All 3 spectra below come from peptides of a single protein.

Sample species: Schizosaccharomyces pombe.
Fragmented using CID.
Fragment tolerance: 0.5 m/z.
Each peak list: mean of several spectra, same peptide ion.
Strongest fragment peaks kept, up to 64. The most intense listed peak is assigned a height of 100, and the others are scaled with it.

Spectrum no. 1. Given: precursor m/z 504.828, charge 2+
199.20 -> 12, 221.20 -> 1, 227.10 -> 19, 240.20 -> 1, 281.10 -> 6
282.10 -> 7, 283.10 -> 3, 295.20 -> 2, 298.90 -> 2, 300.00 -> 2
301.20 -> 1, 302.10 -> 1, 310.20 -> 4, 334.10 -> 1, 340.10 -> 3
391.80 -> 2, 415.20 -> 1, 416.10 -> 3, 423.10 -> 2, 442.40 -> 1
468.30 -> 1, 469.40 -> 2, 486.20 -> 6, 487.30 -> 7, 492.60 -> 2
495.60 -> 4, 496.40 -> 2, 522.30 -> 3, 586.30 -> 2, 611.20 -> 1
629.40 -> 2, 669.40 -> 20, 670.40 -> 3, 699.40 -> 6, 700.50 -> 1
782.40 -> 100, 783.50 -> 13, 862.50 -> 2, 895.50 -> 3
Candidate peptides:
1. ILIFVLYK: very strong
Peaks accounted for: 310.20 y2 +YK, 522.30 y4 +VL, 669.40 y5 +F, 782.40 y6 +I, 391.80 y6++, 895.50 y7 +L, 227.10 b2 +IL, 340.10 b3 +I, 487.30 b4 +F, 586.30 b5 +V, 699.40 b6 +L, 862.50 b7 +Y, 199.20 a2, 670.40 y5 13C, 700.50 b6 13C, 783.50 y6 13C

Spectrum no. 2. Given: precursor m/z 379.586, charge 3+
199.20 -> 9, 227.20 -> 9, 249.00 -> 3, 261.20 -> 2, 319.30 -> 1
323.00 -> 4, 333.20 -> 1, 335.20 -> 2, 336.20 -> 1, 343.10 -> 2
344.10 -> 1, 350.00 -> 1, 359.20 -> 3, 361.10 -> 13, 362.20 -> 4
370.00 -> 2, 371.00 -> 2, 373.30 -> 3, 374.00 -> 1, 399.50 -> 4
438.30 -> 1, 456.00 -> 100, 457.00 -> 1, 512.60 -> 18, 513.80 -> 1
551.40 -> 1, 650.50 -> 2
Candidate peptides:
1. ILIFVLYKK: very strong
Peaks accounted for: 399.50 y6++, 456.00 y7++ +I, 512.60 y8++ +L, 227.20 b2 +IL, 199.20 a2

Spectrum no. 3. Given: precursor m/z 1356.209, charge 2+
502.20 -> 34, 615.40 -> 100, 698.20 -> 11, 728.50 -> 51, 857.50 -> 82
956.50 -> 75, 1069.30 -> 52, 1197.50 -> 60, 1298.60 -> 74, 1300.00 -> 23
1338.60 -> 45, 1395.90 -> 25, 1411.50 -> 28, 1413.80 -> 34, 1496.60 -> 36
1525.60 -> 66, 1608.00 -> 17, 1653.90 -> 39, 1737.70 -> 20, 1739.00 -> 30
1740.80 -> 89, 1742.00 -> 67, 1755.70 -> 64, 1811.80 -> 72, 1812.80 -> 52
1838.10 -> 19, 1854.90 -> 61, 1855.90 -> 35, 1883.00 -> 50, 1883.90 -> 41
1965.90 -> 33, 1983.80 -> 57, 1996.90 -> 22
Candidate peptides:
1. ITIGSDELAASQNITQIVEILDDPR: very strong
Peaks accounted for: 502.20 y4, 615.40 y5 +L, 728.50 y6 +I, 857.50 y7 +E, 956.50 y8 +V, 1069.30 y9 +I, 1197.50 y10 +Q, 1298.60 y11 +T, 1411.50 y12 +I, 1525.60 y13 +N, 1653.90 y14 +Q, 1740.80 y15 +S, 1811.80 y16 +A, 1883.00 y17 +A, 1300.00 y24++, 1413.80 b14, 1755.70 b17 +TQI, 1854.90 b18 +V, 1983.80 b19 +E, 698.20 b7-H2O, 1496.60 b15-H2O, 1737.70 b17-H2O, 1739.00 b17-NH3, 1838.10 b18-NH3, 1965.90 b19-H2O, 1742.00 y15 13C, 1812.80 y16 13C, 1855.90 b18 13C, 1883.90 y17 13C

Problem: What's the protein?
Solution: ATP-dependent RNA helicase dbp3 (dbp3, Q10202).

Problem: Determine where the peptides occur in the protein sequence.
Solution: ITIGSDELAASQNITQIVEILDDPR (373-397), ILIFVLYK (420-427), ILIFVLYKK (420-428).

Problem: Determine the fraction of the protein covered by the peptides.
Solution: 34 of 578 residues (6%).